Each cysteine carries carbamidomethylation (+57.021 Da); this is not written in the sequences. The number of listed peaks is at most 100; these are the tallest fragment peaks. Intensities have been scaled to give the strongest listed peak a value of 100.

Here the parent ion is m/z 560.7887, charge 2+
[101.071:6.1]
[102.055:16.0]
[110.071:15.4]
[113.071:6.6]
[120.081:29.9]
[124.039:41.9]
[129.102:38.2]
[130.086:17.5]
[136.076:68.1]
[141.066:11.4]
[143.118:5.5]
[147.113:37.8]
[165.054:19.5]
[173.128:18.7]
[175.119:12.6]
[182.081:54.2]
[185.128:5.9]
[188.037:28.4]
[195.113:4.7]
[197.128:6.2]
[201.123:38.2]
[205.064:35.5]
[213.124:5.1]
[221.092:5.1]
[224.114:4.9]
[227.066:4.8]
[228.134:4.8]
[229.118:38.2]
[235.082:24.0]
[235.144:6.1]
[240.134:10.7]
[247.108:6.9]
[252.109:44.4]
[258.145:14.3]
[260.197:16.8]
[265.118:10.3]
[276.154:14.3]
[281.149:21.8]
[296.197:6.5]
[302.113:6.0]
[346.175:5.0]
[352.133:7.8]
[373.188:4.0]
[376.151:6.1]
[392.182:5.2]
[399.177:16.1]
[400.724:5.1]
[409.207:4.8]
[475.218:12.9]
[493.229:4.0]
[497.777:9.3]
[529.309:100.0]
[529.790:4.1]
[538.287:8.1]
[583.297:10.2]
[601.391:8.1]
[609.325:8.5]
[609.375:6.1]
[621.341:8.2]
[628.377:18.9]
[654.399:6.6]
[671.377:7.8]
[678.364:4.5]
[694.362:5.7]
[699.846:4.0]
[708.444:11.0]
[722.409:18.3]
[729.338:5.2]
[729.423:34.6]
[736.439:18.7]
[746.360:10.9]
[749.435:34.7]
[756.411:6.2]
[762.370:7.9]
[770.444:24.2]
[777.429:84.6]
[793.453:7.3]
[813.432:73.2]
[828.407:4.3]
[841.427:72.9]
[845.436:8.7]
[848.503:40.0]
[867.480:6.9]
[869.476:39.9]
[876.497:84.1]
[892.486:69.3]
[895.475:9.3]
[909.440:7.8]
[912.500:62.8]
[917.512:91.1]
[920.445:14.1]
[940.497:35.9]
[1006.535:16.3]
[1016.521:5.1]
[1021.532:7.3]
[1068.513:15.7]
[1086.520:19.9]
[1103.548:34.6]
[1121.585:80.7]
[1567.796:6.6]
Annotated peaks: 147.113 = y1 +K, 276.154 = y2 +E, 538.287 = y4 +YV, 609.325 = y5 +A, 722.409 = y6 +L, 869.476 = y7 +F, 1006.535 = y8 +H, 252.109 = b2 +NH, 399.177 = b3 +F, 583.297 = b5 +LA, 746.360 = b6 +Y, 845.436 = b7 +V, 129.102 = y1-H2O, 130.086 = y1-NH3, 258.145 = y2-H2O, 235.082 = b2-NH3, 729.338 = b6-NH3, 828.407 = b7-NH3, 224.114 = a2, 102.055 = immonium E, 110.071 = immonium H, 120.081 = immonium F, 136.076 = immonium Y
Proposed sequence: NHFLAYVEK
Probability: 0.90
PTMs: none; Molecular formula: C53H77N13O14; Mass error: -7.5 ppm; Explained intensity: 22%; Backbone bonds with an ion: 8 of 8; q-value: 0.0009

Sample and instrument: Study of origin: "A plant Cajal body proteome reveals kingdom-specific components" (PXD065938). The analysed material came from Nicotiana benthamiana. The sample: material: leaf nuclear fractions and isolated Cajal bodies; extract: fluorescence-activated sorted nuclei and particles, crosslink reversed; method: label-free, Orbitrap Exploris 480, top20 HCD; pooled peak list. enzyme=trypsin. Note that fragments of known charge are reported as if singly charged.